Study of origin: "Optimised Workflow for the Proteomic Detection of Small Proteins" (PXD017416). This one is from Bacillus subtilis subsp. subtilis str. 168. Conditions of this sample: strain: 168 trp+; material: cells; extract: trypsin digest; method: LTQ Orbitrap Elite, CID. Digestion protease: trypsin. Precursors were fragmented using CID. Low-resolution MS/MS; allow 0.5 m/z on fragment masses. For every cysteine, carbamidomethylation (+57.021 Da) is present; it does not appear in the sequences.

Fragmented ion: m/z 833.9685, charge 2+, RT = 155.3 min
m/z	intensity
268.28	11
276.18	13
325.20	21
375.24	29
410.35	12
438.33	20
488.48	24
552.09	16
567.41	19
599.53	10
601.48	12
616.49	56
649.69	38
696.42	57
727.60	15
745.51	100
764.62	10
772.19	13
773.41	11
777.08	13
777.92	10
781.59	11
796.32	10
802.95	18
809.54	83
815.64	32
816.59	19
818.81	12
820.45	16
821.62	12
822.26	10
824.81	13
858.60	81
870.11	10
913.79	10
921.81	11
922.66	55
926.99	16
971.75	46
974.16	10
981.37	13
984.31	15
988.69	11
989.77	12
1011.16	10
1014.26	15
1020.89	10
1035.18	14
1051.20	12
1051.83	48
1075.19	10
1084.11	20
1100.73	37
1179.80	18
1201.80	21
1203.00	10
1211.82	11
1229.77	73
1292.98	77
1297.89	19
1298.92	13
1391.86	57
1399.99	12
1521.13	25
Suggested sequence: [+26.0157]-AGIGIEEILEQIVEK
Match confidence: 90%
Other contenders: none
Monoisotopic mass: 1665.9189 Da
Precursor mass error: +2.1 ppm
Intensity explained: 64%
Backbone bonds with an ion: 11 of 14
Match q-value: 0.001
Taxon: Bacillus subtilis
Measured neutral mass: 1665.922 Da
Order taken from the database: A1-I3, E14-K15
What each peak is: 745.51 (y6+) | 809.54 (b8+) | 858.60 (y7+) | 1292.98 (b12+) | 1229.77 (y10+) | 696.42 (b7+) | 1391.86 (b13+) | 616.49 (y5+) | 922.66 (b9+) | 1051.83 (b10+) | 971.75 (y8+) | 1100.73 (y9+) | 375.24 (y3+) | 488.48 (y4+) | 325.20 (b4+) | 438.33 (b5+) | 567.41 (b6+) | 1179.80 (b11+) | 727.60 (y6-H2O+) | 276.18 (y2+) | 1399.99 (y12+) | 410.35 (a5+) | 781.59 (a8+) | 268.28 (b3+) | 599.53 (y5-NH3+)